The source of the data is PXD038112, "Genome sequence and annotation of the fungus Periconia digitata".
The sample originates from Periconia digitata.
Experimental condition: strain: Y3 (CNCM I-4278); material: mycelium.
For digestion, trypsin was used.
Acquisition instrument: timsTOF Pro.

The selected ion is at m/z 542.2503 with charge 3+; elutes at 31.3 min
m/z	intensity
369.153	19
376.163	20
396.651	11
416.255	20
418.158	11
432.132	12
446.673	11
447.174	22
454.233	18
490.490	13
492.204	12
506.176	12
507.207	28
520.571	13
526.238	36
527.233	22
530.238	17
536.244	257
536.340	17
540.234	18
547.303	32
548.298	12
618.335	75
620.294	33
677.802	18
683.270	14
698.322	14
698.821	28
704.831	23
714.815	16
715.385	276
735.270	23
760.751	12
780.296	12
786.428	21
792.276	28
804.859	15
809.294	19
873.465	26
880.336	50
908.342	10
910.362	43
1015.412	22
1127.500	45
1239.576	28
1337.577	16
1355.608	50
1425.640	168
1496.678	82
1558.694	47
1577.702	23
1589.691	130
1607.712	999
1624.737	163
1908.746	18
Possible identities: no peptide assigned
Neutral mass: 1623.729 Da